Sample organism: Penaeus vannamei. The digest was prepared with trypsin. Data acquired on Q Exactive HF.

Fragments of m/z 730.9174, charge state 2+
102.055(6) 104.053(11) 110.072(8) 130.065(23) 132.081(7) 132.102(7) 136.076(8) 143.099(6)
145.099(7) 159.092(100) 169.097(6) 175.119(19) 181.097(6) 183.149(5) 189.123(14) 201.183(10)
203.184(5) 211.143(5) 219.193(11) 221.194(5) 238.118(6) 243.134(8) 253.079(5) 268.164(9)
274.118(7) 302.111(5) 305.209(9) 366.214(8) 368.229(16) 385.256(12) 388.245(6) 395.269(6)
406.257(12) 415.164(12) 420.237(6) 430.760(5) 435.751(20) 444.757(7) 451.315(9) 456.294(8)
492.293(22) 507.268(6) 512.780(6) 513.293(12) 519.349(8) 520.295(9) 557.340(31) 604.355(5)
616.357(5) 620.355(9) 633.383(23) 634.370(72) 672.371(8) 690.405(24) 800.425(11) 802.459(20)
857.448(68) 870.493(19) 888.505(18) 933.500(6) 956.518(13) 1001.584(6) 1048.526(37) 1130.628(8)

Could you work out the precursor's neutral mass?
Computed: 1459.820 Da. Method: (m/z − 1.00728) × 2.

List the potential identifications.
* [iTRAQ8plex]-TNLGPTLEAAGL, near certain

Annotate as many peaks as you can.
imm E 102.055
y1+ 132.102
y2+ 189.123
cleaved tag 305.209
b1+ 406.257
b2+ 520.295
b3-NH3+ 616.357
b3+ 633.383
b4+ 690.405
b6-H2O+ 870.493
b6+ 888.505
b7+ 1001.584
b8+ 1130.628

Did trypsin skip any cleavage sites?
It has none.

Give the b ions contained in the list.
b1, b2, b3, b4, b6, b7 and b8.